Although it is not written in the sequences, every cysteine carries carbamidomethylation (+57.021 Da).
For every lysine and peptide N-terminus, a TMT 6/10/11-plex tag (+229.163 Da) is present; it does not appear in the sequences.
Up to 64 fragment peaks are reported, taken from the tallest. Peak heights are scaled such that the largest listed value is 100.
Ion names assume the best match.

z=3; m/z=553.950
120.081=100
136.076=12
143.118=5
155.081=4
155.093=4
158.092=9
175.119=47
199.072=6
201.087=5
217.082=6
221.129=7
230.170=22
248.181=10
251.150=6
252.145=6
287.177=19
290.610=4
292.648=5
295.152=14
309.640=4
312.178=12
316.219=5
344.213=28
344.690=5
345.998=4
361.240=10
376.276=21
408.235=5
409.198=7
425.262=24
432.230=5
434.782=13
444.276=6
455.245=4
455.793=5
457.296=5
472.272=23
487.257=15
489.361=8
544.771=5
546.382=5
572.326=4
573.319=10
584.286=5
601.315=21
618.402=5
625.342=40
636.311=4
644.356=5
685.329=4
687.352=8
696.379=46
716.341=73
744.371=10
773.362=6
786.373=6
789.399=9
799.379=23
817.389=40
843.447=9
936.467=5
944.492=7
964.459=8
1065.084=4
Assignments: 175.119 (y1), 312.178 (y2), 425.262 (y3), 625.342 (y5), 696.379 (y6), 843.447 (y7), 944.492 (y8), 344.213 (b1), 472.272 (b2), 601.315 (b3), 716.341 (b4), 817.389 (b5), 964.459 (b6), 158.092 (y1-NH3), 295.152 (y2-NH3), 408.235 (y3-NH3), 455.245 (b2-NH3), 584.286 (b3-NH3), 799.379 (b5-H2O), 316.219 (a1), 444.276 (a2), 573.319 (a3), 789.399 (a5), 936.467 (a6), 199.072 (int DT-H2O), 201.087 (int AE), 217.082 (int DT), 251.150 (int LH), 120.081 (imm F), 230.170 (whole tag)
Best hit: NQEDTFAAELHR
Reliability: 0.99
Theoretical neutral mass: 1658.8215 Da
Explained intensity: 72%
Bond coverage: 10 of 11
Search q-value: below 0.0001
From protein: Gamma-tubulin complex component 4 (Tubgcp4, Q9D4F8)
Protein positions: 302-313
Measured neutral mass: 1658.828 Da
Order taken from the database: A8-E9

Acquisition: The sample was prepared from Mus musculus. Recorded for this sample: material: spinal cord, Triton X-100 insoluble fraction; extract: 0.5% Triton X-100 insoluble fraction. Digestion was done with trypsin. The mass spectrometer used for acquisition was Orbitrap Fusion Lumos.